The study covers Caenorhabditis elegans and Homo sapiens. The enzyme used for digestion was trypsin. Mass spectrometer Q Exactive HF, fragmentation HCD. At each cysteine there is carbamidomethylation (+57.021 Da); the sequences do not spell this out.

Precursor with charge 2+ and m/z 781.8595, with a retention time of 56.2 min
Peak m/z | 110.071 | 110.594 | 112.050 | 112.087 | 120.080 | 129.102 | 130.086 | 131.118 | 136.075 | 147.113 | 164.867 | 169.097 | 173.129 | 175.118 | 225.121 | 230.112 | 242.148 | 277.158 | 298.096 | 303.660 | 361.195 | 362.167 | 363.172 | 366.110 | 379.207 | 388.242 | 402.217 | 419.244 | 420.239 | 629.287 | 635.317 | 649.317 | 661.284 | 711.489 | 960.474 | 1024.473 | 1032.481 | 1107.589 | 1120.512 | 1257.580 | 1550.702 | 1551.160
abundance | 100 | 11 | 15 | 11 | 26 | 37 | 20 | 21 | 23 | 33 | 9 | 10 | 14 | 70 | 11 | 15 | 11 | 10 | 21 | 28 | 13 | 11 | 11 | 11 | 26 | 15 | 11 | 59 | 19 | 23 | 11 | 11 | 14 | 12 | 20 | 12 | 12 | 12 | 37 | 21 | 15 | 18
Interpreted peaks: y1 = 175.12; y3 = 419.24; y5 = 635.32; y8 = 1024.47; y10++ = 661.28; b2 = 242.15; b3 = 379.21; b10++ = 629.29; y3-NH3 = 402.22; y8-CH4SO = 960.47; y9-CH4SO = 1120.51; b2-NH3 = 225.12; b3-H2O = 361.20; internal HC = 298.10; H immonium = 110.07; R-NH3 immonium = 112.09
Assignment: LQHCM(ox)ELTDLMR
Confidence: firm, 99%
Molecular formula: C63H107N19O21S3
Share of listed intensity explained: 51%
Bonds covered: 7 of 11
Species: Homo sapiens
Neutral mass: 1561.704 Da